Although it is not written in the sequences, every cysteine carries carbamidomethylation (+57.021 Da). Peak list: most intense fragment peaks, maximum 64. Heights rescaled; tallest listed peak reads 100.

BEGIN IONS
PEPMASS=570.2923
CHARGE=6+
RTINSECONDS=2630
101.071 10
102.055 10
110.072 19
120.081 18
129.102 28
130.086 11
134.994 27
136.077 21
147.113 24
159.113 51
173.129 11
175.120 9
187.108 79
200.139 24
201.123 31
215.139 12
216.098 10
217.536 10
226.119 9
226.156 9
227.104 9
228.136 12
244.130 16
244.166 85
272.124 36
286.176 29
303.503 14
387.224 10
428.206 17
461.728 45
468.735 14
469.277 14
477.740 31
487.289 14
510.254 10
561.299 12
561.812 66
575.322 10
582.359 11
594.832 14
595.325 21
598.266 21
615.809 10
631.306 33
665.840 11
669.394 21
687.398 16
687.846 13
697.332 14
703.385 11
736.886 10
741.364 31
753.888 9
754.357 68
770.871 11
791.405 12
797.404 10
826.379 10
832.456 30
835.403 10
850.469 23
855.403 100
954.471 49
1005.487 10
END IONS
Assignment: HTRPSQTNPQGGIIEQEAPIHVSNVMHVDPK (0.90)
Elemental formula: C146H234N46O47S | Theoretical neutral mass: 3415.7055 Da | Precursor error: +1.4 ppm | Intensity explained: 23% | Protein match: Large ribosomal subunit protein uL24 (rplX, A0ABT6T993) | Neutral mass: 3415.710 Da
Peak assignments: imm Q (101.071) | imm E (102.055) | imm H (110.072) | y(1)-H2O (129.102) | y(1)-NH3 (130.086) | y(1) (147.113) | y(2)-H2O (226.156) | y(2) (244.166) | b(8)²⁺ (461.728) | b(9)²⁺ (510.254) | y(5) (595.325) | b(12)²⁺ (631.306) | b(13)²⁺ (687.846) | y(13)²⁺ (736.886)

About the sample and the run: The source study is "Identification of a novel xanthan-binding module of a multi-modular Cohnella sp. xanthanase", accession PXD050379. The specimen is from Cohnella sp. Sample details: strain: 56 VKM B-36720; genome: JAZDQE000000000; material: culture supernatant (secretome); extract: in-gel tryptic digest. Enzymatic digestion was performed using trypsin. How were the spectra acquired? On Q Exactive HF, using HCD.